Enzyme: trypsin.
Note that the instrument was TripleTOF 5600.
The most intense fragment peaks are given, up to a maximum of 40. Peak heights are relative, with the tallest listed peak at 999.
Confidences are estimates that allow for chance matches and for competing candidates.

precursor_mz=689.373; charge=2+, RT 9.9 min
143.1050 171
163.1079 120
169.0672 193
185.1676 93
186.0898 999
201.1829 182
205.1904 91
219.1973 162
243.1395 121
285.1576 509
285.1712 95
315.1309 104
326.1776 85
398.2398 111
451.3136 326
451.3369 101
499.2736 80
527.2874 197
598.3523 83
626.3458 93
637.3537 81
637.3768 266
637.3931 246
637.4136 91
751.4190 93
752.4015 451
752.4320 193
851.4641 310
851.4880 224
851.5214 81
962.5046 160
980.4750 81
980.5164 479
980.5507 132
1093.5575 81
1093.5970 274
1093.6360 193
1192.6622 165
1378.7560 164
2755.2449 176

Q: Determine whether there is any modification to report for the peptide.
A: Yes. Present: an iTRAQ 8-plex tag on K10.

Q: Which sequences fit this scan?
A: GQVLEVDGEK(itraq8)
Estimated confidence: very high, 99%

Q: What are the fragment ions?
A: 186.0898 b2; 285.1576 b3; 398.2398 b4; 451.3136 y1; 527.2874 b5; 598.3523 a6; 626.3458 b6; 637.3768 y3; 752.4015 y4; 851.4880 y5; 962.5046 y6-H2O; 980.5164 y6; 1093.5970 y7; 1192.6622 y8

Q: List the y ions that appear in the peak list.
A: y1, y3, y4, y5, y6, y7 and y8.